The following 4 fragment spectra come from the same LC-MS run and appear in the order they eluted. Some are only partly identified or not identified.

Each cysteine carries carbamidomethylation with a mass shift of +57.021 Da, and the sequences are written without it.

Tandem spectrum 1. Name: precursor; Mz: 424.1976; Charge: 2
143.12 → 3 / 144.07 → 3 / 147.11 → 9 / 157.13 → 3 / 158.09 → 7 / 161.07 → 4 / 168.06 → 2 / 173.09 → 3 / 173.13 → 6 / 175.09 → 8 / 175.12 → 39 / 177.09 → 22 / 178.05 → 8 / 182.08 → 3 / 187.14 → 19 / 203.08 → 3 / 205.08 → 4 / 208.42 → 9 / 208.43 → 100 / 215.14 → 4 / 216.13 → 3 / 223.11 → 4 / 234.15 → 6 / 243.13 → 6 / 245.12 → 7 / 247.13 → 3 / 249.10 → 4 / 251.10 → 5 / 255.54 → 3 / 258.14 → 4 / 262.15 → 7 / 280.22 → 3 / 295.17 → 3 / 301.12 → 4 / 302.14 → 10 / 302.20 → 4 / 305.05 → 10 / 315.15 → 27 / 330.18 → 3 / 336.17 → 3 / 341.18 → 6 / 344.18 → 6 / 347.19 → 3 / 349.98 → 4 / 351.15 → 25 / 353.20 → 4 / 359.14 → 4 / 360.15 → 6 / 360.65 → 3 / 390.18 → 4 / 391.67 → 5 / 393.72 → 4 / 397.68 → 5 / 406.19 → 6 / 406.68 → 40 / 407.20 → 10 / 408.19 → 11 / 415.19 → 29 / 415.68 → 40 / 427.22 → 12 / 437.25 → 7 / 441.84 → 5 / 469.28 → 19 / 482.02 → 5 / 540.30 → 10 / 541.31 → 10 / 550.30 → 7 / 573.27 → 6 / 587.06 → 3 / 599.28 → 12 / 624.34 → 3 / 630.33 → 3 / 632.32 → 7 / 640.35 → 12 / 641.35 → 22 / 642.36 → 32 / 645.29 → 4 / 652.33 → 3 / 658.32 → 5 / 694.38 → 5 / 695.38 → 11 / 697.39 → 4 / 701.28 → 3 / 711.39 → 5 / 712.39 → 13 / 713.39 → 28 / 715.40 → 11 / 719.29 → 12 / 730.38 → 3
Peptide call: unidentified

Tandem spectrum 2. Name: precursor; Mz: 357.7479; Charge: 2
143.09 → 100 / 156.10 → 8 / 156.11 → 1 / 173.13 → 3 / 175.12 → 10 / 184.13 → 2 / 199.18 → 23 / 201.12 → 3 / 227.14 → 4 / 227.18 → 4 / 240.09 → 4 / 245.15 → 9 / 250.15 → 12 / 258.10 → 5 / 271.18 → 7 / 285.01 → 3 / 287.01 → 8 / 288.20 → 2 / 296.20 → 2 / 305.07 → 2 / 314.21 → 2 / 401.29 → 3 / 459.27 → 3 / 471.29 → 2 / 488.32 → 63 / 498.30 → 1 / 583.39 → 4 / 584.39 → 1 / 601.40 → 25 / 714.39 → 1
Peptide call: no confident match

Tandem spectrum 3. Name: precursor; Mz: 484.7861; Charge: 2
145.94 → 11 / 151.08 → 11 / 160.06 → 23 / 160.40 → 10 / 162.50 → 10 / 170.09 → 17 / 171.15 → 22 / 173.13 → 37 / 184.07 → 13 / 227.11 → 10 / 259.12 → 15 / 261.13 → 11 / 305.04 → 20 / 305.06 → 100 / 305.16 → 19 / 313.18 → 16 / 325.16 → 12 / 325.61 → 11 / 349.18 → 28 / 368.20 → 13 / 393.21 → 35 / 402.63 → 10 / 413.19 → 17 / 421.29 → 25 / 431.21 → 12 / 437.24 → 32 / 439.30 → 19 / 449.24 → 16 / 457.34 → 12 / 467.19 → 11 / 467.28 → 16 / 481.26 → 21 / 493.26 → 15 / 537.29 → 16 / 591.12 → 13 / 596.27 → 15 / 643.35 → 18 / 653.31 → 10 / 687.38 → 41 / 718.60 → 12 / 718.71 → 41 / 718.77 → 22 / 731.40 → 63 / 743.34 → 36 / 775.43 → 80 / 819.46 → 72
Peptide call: not identified

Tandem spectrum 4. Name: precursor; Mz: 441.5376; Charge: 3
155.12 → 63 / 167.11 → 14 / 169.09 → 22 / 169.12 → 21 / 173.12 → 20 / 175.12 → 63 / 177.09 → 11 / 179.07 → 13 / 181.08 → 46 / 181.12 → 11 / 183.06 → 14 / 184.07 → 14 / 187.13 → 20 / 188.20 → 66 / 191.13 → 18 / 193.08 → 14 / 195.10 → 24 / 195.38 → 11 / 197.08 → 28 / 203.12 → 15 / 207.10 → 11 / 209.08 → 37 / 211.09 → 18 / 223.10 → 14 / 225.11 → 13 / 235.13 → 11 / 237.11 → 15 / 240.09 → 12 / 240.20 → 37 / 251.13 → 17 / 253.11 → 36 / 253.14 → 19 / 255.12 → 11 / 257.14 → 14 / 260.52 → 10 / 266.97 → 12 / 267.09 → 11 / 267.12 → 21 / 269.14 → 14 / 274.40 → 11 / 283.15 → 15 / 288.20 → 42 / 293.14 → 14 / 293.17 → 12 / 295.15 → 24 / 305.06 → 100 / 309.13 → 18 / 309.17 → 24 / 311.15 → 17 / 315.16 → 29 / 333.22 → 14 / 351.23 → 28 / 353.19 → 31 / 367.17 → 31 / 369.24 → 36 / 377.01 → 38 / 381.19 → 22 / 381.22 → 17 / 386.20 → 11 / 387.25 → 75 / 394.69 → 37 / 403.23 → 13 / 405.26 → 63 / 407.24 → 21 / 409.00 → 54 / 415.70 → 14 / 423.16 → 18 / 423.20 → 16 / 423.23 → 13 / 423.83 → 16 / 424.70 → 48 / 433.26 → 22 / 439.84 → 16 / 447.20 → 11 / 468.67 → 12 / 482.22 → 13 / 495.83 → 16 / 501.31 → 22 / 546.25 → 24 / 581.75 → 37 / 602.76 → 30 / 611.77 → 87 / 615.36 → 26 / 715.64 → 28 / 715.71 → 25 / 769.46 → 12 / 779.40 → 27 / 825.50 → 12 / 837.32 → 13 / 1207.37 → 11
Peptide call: no reliable match

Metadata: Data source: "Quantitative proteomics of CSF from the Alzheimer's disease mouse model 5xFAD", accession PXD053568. The analysed material came from Mus musculus. Sample details: material: cerebrospinal fluid. Proteolytic enzyme: trypsin. Instrument: Q Exactive HF (fragmentation by HCD).